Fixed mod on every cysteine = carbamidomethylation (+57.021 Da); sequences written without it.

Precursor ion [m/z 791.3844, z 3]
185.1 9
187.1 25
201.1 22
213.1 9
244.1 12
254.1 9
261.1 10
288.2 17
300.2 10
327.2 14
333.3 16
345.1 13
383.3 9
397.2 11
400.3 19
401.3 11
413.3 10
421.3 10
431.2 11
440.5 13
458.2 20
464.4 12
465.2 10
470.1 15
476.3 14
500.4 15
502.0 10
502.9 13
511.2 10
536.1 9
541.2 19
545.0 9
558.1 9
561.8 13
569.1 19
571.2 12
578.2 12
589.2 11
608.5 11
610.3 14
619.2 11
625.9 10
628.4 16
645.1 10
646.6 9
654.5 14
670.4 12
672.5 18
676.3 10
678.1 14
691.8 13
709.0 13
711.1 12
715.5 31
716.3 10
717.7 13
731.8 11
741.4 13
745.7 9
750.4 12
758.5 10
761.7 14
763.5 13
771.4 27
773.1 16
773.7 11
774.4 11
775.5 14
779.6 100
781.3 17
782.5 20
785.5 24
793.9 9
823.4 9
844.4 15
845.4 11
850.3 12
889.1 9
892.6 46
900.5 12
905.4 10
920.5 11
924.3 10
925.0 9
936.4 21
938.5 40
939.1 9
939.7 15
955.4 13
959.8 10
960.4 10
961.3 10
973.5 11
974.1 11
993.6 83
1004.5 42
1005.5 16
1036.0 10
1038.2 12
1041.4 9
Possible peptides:
#1 PRPIPDFDPDSMCESQVIIR, probability 99%
Modifications: only the fixed ones | Molecular formula: C102H162N28O33S2 | Theoretical neutral mass: 2371.1301 Da | Error: +0.6 ppm | Protein match: DNA-directed RNA polymerase I subunit RPA1 (Polr1a, O35134) | Observed mass: 2371.131 Da
Labelled peaks: 1004.5 y8 | 938.5 b8 | 715.5 y6 | 288.2 y2 | 628.4 y5 | 1005.5 y8 13C | 500.4 y4 | 775.5 y13++ | 464.4 b4 | 920.5 b8-H2O | 401.3 y3 | 676.3 b6 | 383.3 y3-H2O | 823.4 b7 | 254.1 b2

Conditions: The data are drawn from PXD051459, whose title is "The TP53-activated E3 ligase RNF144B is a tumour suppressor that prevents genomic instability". Sample species: Mus musculus. The sample: material: oncogene-expressing (E1A, HRas G12V) mouse embryonic fibroblasts; genotype: Rnf144b knockdown (shRNA); medium: DMEM with 10% FBS. Enzyme: trypsin. The fragmentation method was HCD, and the measurements were made on Orbitrap Eclipse. Fragment masses are of low resolution, good to about 0.5 m/z.